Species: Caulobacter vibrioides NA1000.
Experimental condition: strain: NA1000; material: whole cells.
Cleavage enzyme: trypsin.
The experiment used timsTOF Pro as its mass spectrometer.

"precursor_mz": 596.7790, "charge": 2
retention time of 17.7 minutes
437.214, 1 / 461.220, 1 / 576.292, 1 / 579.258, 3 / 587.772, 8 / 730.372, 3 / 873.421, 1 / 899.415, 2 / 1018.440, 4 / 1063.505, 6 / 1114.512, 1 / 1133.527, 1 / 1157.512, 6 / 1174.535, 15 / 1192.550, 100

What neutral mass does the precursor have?
1191.543 Da = 2 × (m/z − 1.00728).

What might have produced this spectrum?
EFGEHRFDR - 0.99

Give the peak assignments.
precursor 1192.550, precursor-H2O^2+ 587.772, y8 1063.505, b8 1018.440, y5 730.372, y7-NH3 899.415, y3 437.214, y4-NH3 576.292

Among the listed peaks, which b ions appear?
b8.

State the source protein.
Transcription antitermination protein NusB (nusB, B8H535), residues 36 to 44.

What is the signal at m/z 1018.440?
Peak m/z 1018.440 -> b8: the first 8 residues (EFGEHRFD), charge 1+.

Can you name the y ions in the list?
y3, y5 and y8.